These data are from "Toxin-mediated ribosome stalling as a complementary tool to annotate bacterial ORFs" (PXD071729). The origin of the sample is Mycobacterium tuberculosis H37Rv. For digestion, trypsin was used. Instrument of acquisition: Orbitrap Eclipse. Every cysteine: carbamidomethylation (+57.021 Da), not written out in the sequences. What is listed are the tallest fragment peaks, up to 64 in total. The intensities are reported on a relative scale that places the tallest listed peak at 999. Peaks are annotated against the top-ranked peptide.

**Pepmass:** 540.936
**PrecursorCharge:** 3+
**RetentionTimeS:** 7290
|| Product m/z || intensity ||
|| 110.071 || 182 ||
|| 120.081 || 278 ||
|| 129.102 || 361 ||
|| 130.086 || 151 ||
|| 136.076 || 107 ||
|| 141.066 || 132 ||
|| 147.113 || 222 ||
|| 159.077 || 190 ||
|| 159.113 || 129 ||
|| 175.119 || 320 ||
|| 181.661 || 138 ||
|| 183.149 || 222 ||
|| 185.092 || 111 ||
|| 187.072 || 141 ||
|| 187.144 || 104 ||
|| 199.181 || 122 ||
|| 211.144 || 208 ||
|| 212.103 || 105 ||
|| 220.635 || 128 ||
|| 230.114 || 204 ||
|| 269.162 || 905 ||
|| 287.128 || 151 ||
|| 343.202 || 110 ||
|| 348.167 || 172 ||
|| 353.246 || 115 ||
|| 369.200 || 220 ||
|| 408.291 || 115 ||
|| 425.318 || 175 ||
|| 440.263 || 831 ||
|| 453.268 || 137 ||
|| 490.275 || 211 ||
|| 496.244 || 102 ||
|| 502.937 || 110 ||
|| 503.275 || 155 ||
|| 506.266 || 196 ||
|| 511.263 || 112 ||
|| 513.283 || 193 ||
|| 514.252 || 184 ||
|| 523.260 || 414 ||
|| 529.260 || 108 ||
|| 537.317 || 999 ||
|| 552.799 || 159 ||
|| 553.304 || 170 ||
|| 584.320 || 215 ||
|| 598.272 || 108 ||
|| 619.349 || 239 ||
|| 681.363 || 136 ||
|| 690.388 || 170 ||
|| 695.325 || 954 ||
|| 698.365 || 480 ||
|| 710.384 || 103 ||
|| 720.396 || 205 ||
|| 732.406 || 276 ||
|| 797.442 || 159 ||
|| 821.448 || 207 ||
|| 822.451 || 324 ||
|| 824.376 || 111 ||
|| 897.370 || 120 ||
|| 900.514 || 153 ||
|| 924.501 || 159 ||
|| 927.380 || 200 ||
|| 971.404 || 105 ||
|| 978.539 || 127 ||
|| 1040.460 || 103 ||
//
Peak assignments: 175.119 y1; 369.200 y3; 598.272 y5; 695.325 y6; 348.167 y6(2+); 824.376 y7; 513.283 b4; 584.320 b5; 698.365 b6; 797.442 b7; 110.071 H immonium; 136.076 Y immonium
Best candidate: HYLVANVEPNDGHR
Match probability: 99%
Modified residues: none | Formula: C70H105N23O22 | Share of listed intensity explained: 23% | Bonds covered: 8 of 13 | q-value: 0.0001 | Species: Mycobacterium tuberculosis | Precursor neutral mass: 1619.786 Da
Another precursor seems to contribute: GETQILGVTTLDMIK, 3+, precursor 540.30. Ions: 147.113 y1; 187.072 b2; 506.266 y4; 529.260 b5; 619.349 y5; 720.396 y6; 821.448 y7